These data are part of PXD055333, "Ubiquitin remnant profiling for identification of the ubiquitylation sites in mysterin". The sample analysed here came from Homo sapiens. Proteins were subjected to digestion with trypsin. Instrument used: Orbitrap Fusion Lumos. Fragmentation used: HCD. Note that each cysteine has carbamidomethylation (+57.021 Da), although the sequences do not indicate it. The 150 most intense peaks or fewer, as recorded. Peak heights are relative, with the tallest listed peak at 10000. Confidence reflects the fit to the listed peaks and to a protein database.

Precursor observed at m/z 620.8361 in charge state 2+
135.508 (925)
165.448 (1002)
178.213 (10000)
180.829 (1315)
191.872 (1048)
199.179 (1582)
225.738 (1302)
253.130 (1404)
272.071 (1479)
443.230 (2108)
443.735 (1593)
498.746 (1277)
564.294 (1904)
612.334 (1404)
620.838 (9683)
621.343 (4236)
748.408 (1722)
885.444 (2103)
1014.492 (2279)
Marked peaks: y(7) at 748.408, y(8) +H at 885.444, y(8)²⁺ at 443.230, y(9) +E at 1014.492, y(10)²⁺ +L at 564.294, y(9)-H2O²⁺ at 498.746, a(2) at 199.179, parent-NH3²⁺ at 612.334, parent²⁺ at 620.838, y(8)²⁺ isotope at 443.735, parent²⁺ isotope at 621.343
Best match: LLEHSK[GG]GAGSK - low / LLEHSKGAGSK[GG] - low
The doubt is over which residue is modified.
Protein: BAG family molecular chaperone regulator 2 (BAG2, O95816) | Residues: 190-200 | Observed mass: 1239.658 Da